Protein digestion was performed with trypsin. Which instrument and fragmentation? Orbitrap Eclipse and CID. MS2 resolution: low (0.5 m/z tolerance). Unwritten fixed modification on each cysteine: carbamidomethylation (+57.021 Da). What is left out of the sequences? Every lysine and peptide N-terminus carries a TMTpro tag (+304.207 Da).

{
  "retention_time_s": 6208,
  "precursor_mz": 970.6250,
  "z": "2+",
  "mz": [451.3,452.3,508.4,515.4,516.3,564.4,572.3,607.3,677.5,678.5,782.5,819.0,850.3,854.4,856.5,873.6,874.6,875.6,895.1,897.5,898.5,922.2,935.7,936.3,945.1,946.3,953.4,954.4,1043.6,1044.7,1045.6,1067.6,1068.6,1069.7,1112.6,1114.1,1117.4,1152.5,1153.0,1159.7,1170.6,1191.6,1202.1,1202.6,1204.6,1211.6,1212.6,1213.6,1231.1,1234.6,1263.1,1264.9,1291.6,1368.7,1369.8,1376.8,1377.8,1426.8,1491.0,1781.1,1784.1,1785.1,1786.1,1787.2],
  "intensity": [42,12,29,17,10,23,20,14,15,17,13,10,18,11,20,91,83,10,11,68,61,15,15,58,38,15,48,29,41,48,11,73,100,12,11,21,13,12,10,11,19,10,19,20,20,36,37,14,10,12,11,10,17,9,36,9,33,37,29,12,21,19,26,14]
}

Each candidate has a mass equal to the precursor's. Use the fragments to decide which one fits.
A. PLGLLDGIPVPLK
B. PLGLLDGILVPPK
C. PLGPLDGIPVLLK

C. Count of matched b and y ions: 6 for A, 4 for B and 13 for C.

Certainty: 99%
Explained peaks:
y1	451.3
y2	564.4
y3	677.5
y5	873.6
y7	1043.6
y10	1368.7
b2	515.4
b3	572.3
b5	782.5
b6	897.5
b8	1067.6
b11	1376.8
y5-NH3	856.5
y1 iso1	452.3